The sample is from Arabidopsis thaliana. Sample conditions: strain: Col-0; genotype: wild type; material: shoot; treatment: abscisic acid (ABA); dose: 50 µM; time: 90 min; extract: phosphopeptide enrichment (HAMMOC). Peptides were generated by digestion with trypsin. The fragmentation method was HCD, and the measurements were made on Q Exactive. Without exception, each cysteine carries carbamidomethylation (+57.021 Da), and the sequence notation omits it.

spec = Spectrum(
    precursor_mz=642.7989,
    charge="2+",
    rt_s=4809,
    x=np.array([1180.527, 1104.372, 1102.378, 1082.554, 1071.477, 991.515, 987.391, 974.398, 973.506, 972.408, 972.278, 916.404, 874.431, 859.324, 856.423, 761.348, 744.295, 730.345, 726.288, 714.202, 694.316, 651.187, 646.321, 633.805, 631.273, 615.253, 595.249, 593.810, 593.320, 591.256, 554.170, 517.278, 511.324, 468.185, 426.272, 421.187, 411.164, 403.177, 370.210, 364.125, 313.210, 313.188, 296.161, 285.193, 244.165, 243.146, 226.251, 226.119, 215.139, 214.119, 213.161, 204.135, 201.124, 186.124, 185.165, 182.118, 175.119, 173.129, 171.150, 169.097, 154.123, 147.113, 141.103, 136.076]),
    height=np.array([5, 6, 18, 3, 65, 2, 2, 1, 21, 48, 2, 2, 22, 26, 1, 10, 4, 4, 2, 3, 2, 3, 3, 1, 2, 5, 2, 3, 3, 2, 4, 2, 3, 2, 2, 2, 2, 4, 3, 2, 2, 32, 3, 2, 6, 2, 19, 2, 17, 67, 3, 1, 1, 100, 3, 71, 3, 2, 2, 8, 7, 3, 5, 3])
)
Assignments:
  147.113 y1
  244.165 y2
  411.164 y3
  468.185 y4
  615.253 y5
  744.295 y6
  859.324 y7
  972.408 y8
  1071.477 y9
  214.119 b2
  313.188 b3
  426.272 b4
  874.431 b8
  370.210 y4-H3PO4
  517.278 y5-H3PO4
  646.321 y6-H3PO4
  726.288 y6-H2O
  761.348 y7-H3PO4
  973.506 y9-H3PO4
  296.161 b3-NH3
  856.423 b8-H2O
  186.124 a2
  285.193 a3
  593.810 precursor-H3PO4^2+
  185.165 VL-CO internal
  213.161 VL internal
Matches:
1. NVVLDEFGS(ph)PK [99%]
Calculated monoisotopic mass: 1283.5799 Da
Share of listed intensity explained: 67%
Backbone bonds with an ion: 9 of 10
Observed mass: 1283.583 Da
Residues the ladder does not order: N1-V2